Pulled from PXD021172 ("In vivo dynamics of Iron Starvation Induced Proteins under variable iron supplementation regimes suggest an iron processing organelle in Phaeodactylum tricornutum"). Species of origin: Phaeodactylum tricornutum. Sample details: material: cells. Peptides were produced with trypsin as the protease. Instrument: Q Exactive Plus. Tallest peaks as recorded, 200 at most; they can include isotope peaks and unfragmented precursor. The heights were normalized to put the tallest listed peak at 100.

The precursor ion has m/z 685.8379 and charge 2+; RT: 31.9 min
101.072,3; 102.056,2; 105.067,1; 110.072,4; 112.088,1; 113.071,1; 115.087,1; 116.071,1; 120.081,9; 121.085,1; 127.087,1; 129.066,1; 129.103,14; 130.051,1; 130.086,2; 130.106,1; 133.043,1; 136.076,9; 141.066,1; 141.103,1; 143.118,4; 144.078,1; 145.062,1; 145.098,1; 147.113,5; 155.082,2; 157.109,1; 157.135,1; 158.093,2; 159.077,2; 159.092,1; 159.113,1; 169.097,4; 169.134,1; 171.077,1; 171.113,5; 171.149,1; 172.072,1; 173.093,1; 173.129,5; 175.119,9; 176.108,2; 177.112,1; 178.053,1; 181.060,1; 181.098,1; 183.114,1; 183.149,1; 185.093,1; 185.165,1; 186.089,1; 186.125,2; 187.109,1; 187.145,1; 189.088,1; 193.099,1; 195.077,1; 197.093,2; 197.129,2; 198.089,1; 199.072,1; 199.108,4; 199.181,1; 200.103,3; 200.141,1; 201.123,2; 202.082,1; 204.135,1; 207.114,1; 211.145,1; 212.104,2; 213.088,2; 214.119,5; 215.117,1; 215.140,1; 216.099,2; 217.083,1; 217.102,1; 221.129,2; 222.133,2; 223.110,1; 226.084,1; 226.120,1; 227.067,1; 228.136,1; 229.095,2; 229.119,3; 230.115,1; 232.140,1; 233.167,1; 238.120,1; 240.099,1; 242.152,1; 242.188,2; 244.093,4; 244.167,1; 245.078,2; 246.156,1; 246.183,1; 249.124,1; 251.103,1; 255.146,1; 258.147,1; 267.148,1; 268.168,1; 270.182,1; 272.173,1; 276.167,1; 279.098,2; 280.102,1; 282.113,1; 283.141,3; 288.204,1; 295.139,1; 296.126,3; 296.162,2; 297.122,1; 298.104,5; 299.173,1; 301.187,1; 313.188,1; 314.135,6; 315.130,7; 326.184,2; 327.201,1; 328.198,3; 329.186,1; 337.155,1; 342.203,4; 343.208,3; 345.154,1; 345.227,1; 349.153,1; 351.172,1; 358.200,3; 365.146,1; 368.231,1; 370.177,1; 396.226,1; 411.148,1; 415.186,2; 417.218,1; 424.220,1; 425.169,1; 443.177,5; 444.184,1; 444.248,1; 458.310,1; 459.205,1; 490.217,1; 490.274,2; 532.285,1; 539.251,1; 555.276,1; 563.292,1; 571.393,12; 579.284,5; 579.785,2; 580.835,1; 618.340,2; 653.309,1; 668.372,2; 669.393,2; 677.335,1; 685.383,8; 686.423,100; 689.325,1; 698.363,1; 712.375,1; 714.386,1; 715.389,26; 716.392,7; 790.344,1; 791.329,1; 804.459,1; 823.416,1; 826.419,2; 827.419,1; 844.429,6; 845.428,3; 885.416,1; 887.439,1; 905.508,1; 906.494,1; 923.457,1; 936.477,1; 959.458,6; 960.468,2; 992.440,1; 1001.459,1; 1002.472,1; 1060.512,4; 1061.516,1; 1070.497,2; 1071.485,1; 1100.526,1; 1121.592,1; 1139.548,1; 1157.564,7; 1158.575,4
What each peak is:
m/z 175.119: y1 +R
m/z 246.156: y2 +A
m/z 490.274: y4 +FP
m/z 618.340: y6 +GA
m/z 715.389: y7 +P
m/z 358.200: y7 2+
m/z 844.429: y8 +E
m/z 959.458: y9 +D
m/z 1060.512: y10 +T
m/z 1157.564: y11 +P
m/z 579.284: y11 2+
m/z 214.119: b2 +VN
m/z 157.109: y1-H2O
m/z 158.093: y1-NH3
m/z 326.184: y3-NH3
m/z 698.363: y7-NH3
m/z 826.419: y8-H2O
m/z 1139.548: y11-H2O
m/z 197.093: b2-NH3
m/z 186.125: a2
m/z 677.335: precursor-NH3 2+
m/z 226.120: PGA internal
m/z 296.126: PTD-H2O internal
m/z 314.135: PTD internal
m/z 443.177: PTDE internal
m/z 102.056: Imm-E
m/z 112.088: Imm-R-NH3
m/z 120.081: Imm-F
m/z 121.085: Imm-F isotope
m/z 444.184: PTDE internal isotope
m/z 579.785: y11 2+ isotope
m/z 716.392: y7 isotope
m/z 827.419: y8-H2O isotope
m/z 845.428: y8 isotope
m/z 960.468: y9 isotope
m/z 1061.516: y10 isotope
m/z 1158.575: y11 isotope
Matches:
1. VNPTDEPGAFPAR 98%
Mods: none
Monoisotopic mass: 1369.6626 Da
Intensity explained: 29%
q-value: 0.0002
Source protein: TNase-like domain-containing protein (PHATRDRAFT_50440, B7GE46)
Protein's organism: Phaeodactylum tricornutum
Order taken from the database: V1-N2, G8-A9, F10-P11